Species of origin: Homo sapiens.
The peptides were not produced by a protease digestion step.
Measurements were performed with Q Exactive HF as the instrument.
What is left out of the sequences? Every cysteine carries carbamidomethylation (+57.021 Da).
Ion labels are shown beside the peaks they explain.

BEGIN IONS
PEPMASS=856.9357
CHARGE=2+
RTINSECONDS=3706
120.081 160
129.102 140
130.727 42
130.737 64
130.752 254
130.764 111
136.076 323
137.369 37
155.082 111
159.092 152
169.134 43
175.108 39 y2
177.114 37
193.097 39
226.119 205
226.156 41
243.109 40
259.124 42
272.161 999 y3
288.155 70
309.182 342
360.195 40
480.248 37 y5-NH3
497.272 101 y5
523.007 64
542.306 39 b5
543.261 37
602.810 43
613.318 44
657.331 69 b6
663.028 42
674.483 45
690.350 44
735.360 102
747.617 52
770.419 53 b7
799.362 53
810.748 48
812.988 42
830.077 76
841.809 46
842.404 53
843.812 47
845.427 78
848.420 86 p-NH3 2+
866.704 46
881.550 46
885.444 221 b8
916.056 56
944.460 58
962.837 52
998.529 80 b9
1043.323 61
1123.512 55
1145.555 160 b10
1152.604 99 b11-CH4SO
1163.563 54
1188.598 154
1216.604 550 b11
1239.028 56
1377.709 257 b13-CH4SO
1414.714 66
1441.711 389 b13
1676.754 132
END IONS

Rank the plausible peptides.
ARNLSDIDLM[+15.9949]APQPGV 0.99

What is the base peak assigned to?
The identity of the m/z 272.161 peak is y3: the last 3 residues (PGV), charge 1+.